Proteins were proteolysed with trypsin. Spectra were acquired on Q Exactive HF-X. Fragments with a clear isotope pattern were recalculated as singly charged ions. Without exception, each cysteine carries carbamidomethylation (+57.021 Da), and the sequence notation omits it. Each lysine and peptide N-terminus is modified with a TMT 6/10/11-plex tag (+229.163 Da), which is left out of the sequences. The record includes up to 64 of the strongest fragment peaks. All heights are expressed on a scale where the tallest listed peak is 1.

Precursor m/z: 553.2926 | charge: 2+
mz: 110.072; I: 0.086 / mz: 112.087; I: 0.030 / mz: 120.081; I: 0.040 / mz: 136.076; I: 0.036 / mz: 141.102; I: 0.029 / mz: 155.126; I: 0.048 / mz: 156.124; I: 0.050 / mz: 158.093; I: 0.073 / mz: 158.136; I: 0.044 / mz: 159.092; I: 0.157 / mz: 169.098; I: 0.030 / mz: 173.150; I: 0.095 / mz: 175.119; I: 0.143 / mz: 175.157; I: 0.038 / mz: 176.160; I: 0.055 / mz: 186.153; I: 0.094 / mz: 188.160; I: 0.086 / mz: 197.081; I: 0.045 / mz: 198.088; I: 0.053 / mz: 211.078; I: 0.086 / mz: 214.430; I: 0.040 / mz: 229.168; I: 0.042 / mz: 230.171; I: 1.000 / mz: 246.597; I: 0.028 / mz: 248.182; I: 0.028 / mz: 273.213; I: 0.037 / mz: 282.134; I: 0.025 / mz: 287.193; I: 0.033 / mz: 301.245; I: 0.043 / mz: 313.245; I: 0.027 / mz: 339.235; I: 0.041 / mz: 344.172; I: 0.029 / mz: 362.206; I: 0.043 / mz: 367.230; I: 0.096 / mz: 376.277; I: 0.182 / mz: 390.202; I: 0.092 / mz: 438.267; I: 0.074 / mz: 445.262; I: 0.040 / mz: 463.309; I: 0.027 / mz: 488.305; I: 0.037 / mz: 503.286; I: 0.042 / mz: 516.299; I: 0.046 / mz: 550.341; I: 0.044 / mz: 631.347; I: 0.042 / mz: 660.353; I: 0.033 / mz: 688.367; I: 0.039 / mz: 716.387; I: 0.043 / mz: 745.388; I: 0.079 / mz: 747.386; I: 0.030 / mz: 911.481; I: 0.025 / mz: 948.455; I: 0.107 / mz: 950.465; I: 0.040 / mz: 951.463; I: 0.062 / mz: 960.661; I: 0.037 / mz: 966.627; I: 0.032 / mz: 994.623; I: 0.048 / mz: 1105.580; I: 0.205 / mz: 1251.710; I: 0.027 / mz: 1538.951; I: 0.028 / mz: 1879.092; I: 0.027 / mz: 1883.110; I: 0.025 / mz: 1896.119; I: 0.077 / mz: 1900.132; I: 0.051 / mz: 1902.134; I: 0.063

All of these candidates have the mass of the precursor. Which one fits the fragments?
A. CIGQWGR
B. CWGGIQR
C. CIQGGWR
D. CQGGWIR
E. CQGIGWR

Answer: C

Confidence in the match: 0.98
Peak identities: 112.087: imm. R-NH3, 158.093: y1-NH3, 159.092: imm. W, 175.119: y1, 230.171: intact tag, 344.172: y2-NH3, 362.206: a1, 390.202: b1, 503.286: b2, 631.347: b3, 688.367: b4, 716.387: y6, 745.388: b5, 1105.580: prec